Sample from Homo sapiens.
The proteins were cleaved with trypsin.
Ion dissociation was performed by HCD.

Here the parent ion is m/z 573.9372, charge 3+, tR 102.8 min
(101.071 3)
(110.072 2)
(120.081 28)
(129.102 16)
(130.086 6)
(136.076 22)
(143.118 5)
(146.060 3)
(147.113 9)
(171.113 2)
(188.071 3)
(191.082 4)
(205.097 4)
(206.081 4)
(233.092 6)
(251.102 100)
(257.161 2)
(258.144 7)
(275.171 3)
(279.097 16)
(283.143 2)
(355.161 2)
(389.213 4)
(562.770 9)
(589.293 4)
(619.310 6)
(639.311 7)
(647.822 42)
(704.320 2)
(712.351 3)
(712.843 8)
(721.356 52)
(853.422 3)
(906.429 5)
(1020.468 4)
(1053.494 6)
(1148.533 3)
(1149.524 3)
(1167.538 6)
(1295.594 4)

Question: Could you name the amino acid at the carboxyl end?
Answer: Lysine, K.

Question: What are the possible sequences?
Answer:
1) DYFGLTYRDAENQK	99%

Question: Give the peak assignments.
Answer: [(101.071, "Imm-Q"), (120.081, "Imm-F"), (129.102, "y1-H2O"), (130.086, "y1-NH3"), (136.076, "Imm-Y"), (143.118, "internal-GL-CO"), (147.113, "y1"), (171.113, "internal-GL"), (205.097, "internal-FG"), (251.102, "a2"), (257.161, "y2-H2O"), (258.144, "y2-NH3"), (275.171, "y2"), (279.097, "b2"), (389.213, "y3"), (562.770, "y9++"), (589.293, "y5"), (619.310, "y10++"), (639.311, "y11-NH3++"), (647.822, "y11++"), (704.320, "y6"), (712.351, "y12-H2O++"), (712.843, "y12-NH3++"), (721.356, "y12++")]

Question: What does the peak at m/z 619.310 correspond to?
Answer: m/z 619.310 represents y10++, namely the last 10 residues (LTYRDAENQK), charge 2+.

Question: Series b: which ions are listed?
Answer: b2.

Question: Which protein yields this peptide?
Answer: Band 4.1-like protein 3 (EPB41L3, Q9Y2J2), residues 149 to 162.